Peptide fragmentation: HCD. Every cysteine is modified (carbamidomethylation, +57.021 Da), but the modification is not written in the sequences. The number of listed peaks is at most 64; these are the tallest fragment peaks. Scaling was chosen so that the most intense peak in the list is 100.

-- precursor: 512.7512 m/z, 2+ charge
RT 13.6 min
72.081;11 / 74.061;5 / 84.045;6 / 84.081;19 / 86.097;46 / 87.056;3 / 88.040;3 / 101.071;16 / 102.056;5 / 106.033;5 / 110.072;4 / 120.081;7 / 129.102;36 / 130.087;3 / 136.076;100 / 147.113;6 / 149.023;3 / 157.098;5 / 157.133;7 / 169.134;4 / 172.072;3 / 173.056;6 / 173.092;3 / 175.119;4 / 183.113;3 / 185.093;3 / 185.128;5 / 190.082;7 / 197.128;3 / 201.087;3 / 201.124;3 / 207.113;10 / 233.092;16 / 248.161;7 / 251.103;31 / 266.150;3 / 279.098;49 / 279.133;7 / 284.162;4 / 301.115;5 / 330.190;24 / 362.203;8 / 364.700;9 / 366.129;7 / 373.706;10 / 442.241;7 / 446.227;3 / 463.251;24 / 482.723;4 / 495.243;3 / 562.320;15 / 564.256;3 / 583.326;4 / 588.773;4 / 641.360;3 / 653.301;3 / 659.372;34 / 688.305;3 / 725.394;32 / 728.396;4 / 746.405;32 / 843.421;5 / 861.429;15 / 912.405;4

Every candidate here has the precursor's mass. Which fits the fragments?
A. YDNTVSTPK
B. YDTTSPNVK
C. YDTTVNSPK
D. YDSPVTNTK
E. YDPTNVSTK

D; YDSPVTNTK. Series b and y, matched ions: 5 for A, 5 for B, 5 for C, 12 for D and 6 for E.

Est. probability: 0.99
Annotated peaks: 147.113 [y1], 248.161 [y2], 362.203 [y3], 463.251 [y4], 562.320 [y5], 659.372 [y6], 330.190 [y6 2+], 746.405 [y7], 373.706 [y7 2+], 861.429 [y8], 279.098 [b2], 366.129 [b3], 129.102 [y1-H2O], 130.087 [y1-NH3], 446.227 [y4-NH3], 641.360 [y6-H2O], 728.396 [y7-H2O], 364.700 [y7-H2O 2+], 843.421 [y8-H2O], 251.103 [a2], 157.098 [int(SP-CO)], 169.134 [int(PV-CO)], 183.113 [int(VT-H2O)], 185.093 [int(SP)], 197.128 [int(PV)], 201.124 [int(VT)], 266.150 [int(SPV-H2O)], 284.162 [int(SPV)], 72.081 [imm V], 74.061 [imm T], 84.081 [imm K-NH3], 87.056 [imm N], 88.040 [imm D], 136.076 [imm Y]